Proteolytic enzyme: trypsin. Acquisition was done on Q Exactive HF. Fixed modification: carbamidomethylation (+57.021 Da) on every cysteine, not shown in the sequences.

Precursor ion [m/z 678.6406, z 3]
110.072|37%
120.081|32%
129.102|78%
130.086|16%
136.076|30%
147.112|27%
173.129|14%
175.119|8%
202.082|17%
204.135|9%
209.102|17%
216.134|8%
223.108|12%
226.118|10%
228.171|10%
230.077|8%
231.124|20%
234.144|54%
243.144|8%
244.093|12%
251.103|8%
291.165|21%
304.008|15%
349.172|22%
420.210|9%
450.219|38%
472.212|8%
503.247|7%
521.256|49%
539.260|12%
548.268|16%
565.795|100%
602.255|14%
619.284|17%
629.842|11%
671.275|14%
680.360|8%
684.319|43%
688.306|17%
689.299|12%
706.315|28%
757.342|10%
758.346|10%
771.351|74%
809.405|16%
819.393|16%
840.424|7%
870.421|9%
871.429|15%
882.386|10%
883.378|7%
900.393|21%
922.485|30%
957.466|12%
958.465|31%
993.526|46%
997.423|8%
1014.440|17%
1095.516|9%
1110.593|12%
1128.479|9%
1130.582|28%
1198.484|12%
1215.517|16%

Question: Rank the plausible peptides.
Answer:
* NKDNFSISNNESYATDSK, 99%

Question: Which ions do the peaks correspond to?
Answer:
mz,ion
120.081,imm. F
129.102,y1-H2O
130.086,y1-NH3
136.076,imm. Y
147.112,y1
202.082,internal SN
216.134,y2-H2O
223.108,internal SY-CO
226.118,b2-NH3
230.077,internal DN
234.144,y2
243.144,b2
244.093,internal NE
251.103,internal SY
349.172,y3
450.219,y4
472.212,b4
503.247,y5-H2O
521.256,y5
602.255,b5-NH3
619.284,b5
684.319,y6
688.306,b6-H2O
706.315,b6
771.351,y7
819.393,b7
882.386,y8-H2O
900.393,y8
1014.440,y9
1128.479,y10
1198.484,y11-NH3
1215.517,y11